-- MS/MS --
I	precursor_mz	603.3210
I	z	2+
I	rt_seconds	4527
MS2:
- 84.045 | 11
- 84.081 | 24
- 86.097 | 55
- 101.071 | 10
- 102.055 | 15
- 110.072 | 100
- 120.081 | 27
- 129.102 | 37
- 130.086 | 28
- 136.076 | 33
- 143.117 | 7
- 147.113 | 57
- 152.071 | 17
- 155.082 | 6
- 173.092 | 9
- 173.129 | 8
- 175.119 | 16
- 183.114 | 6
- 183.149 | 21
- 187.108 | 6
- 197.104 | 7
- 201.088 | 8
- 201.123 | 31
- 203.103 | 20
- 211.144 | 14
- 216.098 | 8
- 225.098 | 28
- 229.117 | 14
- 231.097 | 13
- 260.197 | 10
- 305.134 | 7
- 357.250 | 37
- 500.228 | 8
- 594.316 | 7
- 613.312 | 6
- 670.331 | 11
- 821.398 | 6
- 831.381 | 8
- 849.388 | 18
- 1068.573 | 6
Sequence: no peptide assigned
Neutral mass: 1204.627 Da

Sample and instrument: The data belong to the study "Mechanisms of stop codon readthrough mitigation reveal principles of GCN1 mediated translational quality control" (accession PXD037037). Species listed for the study: Caenorhabditis elegans and Homo sapiens. The protease used was trypsin. The mass spectrometer used was Q Exactive HF, with HCD as the fragmentation method.